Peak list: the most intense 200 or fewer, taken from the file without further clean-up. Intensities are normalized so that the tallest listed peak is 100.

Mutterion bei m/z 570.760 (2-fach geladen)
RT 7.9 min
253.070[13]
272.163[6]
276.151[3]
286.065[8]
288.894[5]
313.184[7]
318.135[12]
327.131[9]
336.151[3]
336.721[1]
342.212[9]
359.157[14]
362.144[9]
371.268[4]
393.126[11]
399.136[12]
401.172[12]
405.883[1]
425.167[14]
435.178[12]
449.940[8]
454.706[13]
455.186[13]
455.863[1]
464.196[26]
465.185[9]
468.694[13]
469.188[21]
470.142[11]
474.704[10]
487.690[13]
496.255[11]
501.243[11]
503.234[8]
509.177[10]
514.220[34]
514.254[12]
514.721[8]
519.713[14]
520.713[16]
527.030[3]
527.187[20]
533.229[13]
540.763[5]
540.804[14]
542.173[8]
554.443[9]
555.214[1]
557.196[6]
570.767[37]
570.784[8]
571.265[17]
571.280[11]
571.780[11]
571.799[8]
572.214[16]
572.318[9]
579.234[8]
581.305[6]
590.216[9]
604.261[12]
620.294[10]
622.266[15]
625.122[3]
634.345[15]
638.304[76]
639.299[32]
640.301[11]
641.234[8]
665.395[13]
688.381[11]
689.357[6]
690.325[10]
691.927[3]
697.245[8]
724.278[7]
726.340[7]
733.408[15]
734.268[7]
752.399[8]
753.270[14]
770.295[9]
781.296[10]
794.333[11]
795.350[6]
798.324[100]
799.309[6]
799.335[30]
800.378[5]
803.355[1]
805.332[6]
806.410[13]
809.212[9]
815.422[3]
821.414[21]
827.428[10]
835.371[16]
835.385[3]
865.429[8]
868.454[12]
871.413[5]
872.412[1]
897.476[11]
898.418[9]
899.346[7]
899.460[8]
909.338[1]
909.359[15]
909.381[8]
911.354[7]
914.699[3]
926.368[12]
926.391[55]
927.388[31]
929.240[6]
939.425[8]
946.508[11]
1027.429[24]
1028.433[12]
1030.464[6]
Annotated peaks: 501.243 y3+, 638.304 y4+, 798.324 y5+, 926.391 y6+, 1027.429 y7+, 514.220 y7++, 503.234 b4+, 803.355 b6+, 620.294 y4-H2O+, 781.296 y5-NH3+, 909.359 y6-NH3+, 455.186 y6-NH3++, 622.266 b5-H2O+, 474.704 b7-H2O++, 570.767 p++, 514.721 y7++ M+1, 571.265 p++ M+1, 927.388 y6+ M+1, 1028.433 y7+ M+1
Best match: LTQC[+57.0215]HYYR 98%
Calculated mass: 1139.5182 Da
Matched intensity: 33%
Bond coverage: 6 of 7
Measured neutral mass: 1139.505 Da
Peptide ends: one end was not made by the enzyme
Residues the ladder does not order: Y7-R8

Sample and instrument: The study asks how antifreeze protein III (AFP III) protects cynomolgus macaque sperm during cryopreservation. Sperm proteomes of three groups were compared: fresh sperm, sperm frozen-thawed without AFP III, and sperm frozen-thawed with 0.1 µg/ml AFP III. Peptides were produced with trypsin as the protease. Mass spectrometer: timsTOF Pro.